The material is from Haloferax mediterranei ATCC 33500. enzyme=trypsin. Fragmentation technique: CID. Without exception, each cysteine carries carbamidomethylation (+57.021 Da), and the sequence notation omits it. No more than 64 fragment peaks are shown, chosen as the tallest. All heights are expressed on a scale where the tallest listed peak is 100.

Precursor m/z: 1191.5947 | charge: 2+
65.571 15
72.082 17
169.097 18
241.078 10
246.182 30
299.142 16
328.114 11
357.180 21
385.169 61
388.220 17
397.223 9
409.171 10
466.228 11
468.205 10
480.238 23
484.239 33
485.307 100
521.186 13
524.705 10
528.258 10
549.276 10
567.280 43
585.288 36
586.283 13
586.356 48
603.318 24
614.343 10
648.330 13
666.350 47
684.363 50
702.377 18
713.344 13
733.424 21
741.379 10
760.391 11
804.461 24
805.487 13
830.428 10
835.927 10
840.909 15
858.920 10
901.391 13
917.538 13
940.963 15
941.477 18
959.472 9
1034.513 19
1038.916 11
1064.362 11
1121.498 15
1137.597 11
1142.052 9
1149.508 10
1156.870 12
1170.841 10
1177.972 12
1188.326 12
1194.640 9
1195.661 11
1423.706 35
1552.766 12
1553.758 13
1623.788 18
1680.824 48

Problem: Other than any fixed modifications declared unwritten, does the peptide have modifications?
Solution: Yes, record deamidation on N12.

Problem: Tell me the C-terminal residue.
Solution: K, lysine.

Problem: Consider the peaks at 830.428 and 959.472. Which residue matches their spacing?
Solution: They sit 129.044 apart, and that matches glutamate (E) (residue mass 129.043).

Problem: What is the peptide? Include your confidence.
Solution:
1. DTVSVTVGAEGN(+0.98)GGGYLAFTPAAVK - 90%

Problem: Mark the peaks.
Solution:
| m/z | ion |
|---|---|
| 72.082 | imm(V) |
| 169.097 | int PA |
| 246.182 | y2 |
| 385.169 | b4-H2O |
| 484.239 | b5-H2O |
| 485.307 | y5 |
| 585.288 | b6-H2O |
| 586.356 | y6 |
| 684.363 | b7-H2O |
| 702.377 | b7 |
| 733.424 | y7 |
| 741.379 | b8-H2O |
| 804.461 | y8 |
| 830.428 | b9 |
| 840.909 | y18++ |
| 917.538 | y9 |
| 940.963 | y20++ |
| 959.472 | b10 |
| 1194.640 | y12 |
| 1423.706 | y15 |
| 1552.766 | y16 |
| 1553.758 | y16 isotope |
| 1623.788 | y17 |
| 1680.824 | y18 |